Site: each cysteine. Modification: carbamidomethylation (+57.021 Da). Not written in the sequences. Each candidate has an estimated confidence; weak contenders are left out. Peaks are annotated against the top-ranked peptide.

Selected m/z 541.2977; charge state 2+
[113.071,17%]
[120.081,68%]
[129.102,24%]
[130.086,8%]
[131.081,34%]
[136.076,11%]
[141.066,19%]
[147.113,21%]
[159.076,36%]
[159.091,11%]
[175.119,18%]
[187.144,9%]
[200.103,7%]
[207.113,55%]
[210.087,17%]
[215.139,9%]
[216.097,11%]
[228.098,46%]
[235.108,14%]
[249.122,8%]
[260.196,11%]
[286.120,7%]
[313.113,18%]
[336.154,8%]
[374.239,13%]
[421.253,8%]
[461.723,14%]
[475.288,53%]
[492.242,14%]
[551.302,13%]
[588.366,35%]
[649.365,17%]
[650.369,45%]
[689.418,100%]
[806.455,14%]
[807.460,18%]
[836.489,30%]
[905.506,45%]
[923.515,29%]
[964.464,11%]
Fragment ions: 689.418 -> y6, 120.081 -> imm. F, 207.113 -> internal SF-28, 475.288 -> y4, 228.098 -> b3-18, 905.506 -> y8-18, 159.076 -> b2, 588.366 -> y5, 131.081 -> a2, 836.489 -> y7, 923.515 -> y8, 129.102 -> y1-18, 147.113 -> y1, 141.066 -> b2-18, 235.108 -> internal SF, 374.239 -> y3, 216.097 -> internal TN, 260.196 -> y2, 215.139 -> internal TI, 187.144 -> internal TI-28, 336.154 -> internal TSF, 130.086 -> y1-17, 249.122 -> internal FT
Assignment: GTSFTITNLK
Estimated probability: 99%
Precursor mass error: -0.6 ppm; Cleavages seen: 8 of 9; Stretches of unproven order: G1-T2

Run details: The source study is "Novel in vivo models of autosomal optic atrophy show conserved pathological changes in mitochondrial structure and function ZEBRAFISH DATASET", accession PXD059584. The sample was sourced from Danio rerio. The proteins were cleaved with trypsin. Tandem mass spectra were obtained on Q Exactive. Processing: isotope clusters collapsed and converted to charge 1; other peaks left as measured.